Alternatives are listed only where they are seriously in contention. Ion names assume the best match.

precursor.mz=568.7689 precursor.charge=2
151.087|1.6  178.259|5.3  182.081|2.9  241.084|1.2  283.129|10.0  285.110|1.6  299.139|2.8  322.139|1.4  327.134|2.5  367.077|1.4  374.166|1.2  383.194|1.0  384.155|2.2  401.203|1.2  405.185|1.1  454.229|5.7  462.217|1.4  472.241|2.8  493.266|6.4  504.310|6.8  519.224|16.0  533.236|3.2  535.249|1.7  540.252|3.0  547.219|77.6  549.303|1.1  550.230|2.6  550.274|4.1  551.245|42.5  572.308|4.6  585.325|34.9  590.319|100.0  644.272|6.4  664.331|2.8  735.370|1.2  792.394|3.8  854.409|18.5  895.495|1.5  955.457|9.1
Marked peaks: 182.081: y1, 283.129: y2, 493.266: y4, 590.319: y5, 327.134: b2, 384.155: b3, 547.219: b4, 644.272: b5, 854.409: b7, 955.457: b8, 572.308: y5-H2O, 735.370: y6-H2O, 792.394: y7-H2O, 299.139: a2, 519.224: a4
Call: YYGYPPLTY
Match confidence: almost certain, 99%
Calculated mass: 1135.5226 Da
Error: +0.6 ppm
Backbone bonds with an ion: 6 of 8
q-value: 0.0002
Taxon: Homo sapiens
Measured neutral mass: 1135.523 Da
Order not fixed by the main ion series: P6-L7

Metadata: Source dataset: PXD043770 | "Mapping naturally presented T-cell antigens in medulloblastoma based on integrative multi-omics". Sample organism: Homo sapiens. Experimental condition: material: brain tumor tissue; clinical group: medulloblastoma; extract: HLA class I immunoprecipitation (W6/32). Peptides analyzed as is, no protease digest. How were the spectra acquired? On Orbitrap Fusion Lumos, using CID.